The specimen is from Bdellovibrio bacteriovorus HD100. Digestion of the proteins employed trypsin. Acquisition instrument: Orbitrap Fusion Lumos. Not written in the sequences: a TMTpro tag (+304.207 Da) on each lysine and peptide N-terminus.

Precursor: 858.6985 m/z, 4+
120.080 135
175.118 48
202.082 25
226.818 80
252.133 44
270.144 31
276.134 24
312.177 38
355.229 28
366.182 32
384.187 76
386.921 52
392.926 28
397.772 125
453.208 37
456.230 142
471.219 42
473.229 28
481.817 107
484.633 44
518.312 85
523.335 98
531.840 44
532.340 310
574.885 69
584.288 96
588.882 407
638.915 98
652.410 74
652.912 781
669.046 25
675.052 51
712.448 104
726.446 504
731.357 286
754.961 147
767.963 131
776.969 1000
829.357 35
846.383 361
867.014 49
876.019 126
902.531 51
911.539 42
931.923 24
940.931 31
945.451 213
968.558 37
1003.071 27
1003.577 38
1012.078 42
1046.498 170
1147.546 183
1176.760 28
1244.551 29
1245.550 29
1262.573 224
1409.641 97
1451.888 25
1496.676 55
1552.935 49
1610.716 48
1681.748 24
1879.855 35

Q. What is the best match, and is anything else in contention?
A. GKPATLQFTPTANSFDTTVDFQGSHR
Reliability: secure

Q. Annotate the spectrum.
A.
m/z 120.080: imm F
m/z 175.118: y1
m/z 202.082: internal NS
m/z 252.133: internal PAT-18
m/z 270.144: internal PAT
m/z 276.134: internal QF
m/z 312.177: y2
m/z 366.182: y6(2+)
m/z 384.187: internal PTAN
m/z 397.772: b2(2+)
m/z 456.230: y4
m/z 471.219: internal PTANS
m/z 473.229: y8(2+)
m/z 481.817: b4(2+)
m/z 523.335: b5-18(2+)
m/z 532.340: b5(2+)
m/z 584.288: y5
m/z 588.882: b6(2+)
m/z 652.912: b7(2+)
m/z 726.446: b8(2+)
m/z 731.357: y6
m/z 767.963: b9-18(2+)
m/z 776.969: b9(2+)
m/z 829.357: y7-17
m/z 846.383: y7
m/z 867.014: b11-18(2+)
m/z 876.019: b11(2+)
m/z 902.531: b12-18(2+)
m/z 911.539: b12(2+)
m/z 931.923: y17-17(2+)
m/z 945.451: y8
m/z 968.558: b13(2+)
m/z 1003.071: b14-18(2+)
m/z 1003.577: b14-18(2+) M+1
m/z 1012.078: b14(2+)
m/z 1046.498: y9
m/z 1147.546: y10
m/z 1176.760: b6
m/z 1245.550: y11-17
m/z 1262.573: y11
m/z 1409.641: y12
m/z 1451.888: b8
m/z 1496.676: y13
m/z 1552.935: b9
m/z 1610.716: y14
m/z 1681.748: y15
m/z 1879.855: y17

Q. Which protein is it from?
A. Uncharacterized protein (Bd2227, Q6MKZ9), residues 85 to 110.

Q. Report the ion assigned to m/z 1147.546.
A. What appears at m/z 1147.546 is y10, namely the last 10 residues (TTVDFQGSHR), charge 1+.

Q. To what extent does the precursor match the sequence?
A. Calculation gives m/z 858.7014, hence an error of -3.4 ppm.

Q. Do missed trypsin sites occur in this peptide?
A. No missed cleavages.